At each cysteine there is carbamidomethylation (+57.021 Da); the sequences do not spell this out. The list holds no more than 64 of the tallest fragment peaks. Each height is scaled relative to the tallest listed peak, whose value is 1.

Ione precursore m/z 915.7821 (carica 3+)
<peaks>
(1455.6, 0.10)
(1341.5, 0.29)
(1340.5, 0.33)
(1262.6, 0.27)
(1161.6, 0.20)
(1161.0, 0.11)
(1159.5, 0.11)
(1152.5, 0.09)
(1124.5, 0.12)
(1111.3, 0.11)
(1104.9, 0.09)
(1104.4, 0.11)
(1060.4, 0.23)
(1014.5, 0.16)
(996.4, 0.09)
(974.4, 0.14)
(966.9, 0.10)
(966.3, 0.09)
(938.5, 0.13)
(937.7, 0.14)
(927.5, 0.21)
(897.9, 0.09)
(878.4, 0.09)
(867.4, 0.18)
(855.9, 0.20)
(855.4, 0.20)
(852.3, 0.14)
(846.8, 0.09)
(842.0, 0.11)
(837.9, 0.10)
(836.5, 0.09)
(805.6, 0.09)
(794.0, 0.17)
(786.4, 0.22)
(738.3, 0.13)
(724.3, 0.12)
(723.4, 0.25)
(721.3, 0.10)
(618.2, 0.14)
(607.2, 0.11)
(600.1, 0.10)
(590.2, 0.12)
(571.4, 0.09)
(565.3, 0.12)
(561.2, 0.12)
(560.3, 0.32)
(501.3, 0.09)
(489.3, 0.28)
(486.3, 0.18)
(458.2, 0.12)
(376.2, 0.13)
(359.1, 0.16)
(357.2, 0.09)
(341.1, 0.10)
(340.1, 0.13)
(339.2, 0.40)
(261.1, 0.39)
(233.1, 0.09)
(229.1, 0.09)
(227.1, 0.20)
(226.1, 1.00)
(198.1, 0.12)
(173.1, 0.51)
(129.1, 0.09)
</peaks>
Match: TVPQIFINNQHIGGCDDIYALDNK
Probability correct: 0.90
Modifications: only the fixed ones; Mass error: +0.6 ppm; Share of listed intensity explained: 32%; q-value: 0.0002; Organism: Trichodesmium erythraeum; Measured neutral mass: 2744.324 Da; Order not fixed by the main ion series: T1-Q4, F6-I7, N8-I12, G13-D16, N23-K24
Explained peaks:
129.1,y(1)-H2O
173.1,a(2)
261.1,y(2)
359.1,y(3)-NH3
376.2,y(3)
489.3,y(4)
560.3,y(5)
561.2,y(5) iso1
723.4,y(6)
724.3,y(6) iso1
836.5,y(7)
897.9,b(16)++
974.4,y(17)++
1104.4,y(19)++
1161.0,y(20)++
1340.5,y(12)
1341.5,y(12) iso1

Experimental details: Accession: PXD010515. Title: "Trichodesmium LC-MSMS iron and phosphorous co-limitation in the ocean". Sampled organism(s): Trichodesmium erythraeum IMS101. The sample: strain: IMS101. Protein digestion was performed with trypsin. Measured on Orbitrap Fusion. Fragments were measured at unit resolution, so match them within 0.5 m/z.